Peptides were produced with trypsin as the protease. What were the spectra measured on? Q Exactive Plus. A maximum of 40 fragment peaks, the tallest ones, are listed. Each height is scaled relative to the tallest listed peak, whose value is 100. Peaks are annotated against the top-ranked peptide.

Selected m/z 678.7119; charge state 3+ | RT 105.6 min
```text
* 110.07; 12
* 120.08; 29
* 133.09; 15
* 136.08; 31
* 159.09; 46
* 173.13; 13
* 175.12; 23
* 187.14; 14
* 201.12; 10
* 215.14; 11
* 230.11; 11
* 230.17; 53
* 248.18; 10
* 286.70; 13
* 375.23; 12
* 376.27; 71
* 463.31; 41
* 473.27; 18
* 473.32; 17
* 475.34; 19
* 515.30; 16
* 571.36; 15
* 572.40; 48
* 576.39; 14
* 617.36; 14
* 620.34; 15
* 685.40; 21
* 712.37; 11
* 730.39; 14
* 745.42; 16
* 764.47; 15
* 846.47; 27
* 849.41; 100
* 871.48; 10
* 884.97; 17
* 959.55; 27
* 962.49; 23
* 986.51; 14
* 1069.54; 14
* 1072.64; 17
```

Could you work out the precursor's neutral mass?
By the relation M = (m/z − 1.00728) × 3, M is 2033.114 Da.

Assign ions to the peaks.
175.12 is y1; 375.23 is y3; 617.36 is y5; 745.42 is y6; 846.47 is y7; 959.55 is y8; 1072.64 is y9; 473.27 is b2; 620.34 is b3; 849.41 is b5; 962.49 is b6; 173.13 is int LS-CO; 187.14 is int IT-CO; 201.12 is int LS; 215.14 is int IT; 230.11 is int TQ; 120.08 is F immonium; 159.09 is W immonium; 230.17 is intact tag

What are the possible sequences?
[TMT6plex]-GWFNDIIITQELSIR, probability 99%
Probably mixed in: [TMT6plex]-LLDNWDTLASTLSK[TMT6plex], charge 3, m/z 679.05; its peaks: 376.27 is y1; 463.31 is y2; 571.36 is b3; 576.39 is y3; 764.47 is y5; 871.48 is b5; 986.51 is b6